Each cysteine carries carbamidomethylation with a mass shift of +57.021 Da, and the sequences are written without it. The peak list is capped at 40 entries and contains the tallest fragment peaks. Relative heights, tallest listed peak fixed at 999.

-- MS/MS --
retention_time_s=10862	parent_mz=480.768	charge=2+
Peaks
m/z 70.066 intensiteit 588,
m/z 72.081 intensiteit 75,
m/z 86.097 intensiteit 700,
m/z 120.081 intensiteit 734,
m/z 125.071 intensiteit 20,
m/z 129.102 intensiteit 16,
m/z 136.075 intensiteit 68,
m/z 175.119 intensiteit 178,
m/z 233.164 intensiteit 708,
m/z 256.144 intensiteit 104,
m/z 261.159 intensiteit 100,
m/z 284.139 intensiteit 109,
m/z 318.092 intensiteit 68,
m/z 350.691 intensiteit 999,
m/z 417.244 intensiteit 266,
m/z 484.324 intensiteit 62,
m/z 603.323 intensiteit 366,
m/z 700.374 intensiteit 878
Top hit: FLPWLER, probability 95%
PTMs: none | Chemical formula: C48H69N11O10 | Calculated monoisotopic mass: 959.5229 Da | Bond coverage: 4 of 6 | Protein: GGDEF domain protein (PP_0165, Q88RG5) | Protein's organism: Pseudomonas putida | Residues whose order the peaks leave open: F1-L2, L5-E6
Peak labels:
m/z 70.066: imm. P
m/z 86.097: imm. L/I
m/z 120.081: imm. F
m/z 175.119: y1
m/z 233.164: a2
m/z 256.144: int. PW-CO
m/z 261.159: b2
m/z 284.139: int. PW
m/z 350.691: y5++
m/z 417.244: y3
m/z 603.323: y4
m/z 700.374: y5

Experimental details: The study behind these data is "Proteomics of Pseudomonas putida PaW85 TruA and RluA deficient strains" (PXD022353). Sample source (organism): Pseudomonas putida KT2440. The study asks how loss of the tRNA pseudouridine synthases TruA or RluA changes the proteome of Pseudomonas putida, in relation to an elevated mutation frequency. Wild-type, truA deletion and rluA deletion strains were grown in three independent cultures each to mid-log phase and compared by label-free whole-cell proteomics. The sample: strain: PaW85 (KT2440 isogenic); material: whole cells; genotype: rluA deletion; medium: M9 glucose + casamino acids; time: mid-log phase. The protein sample was treated with trypsin for digestion. Instrument = LTQ Orbitrap XL.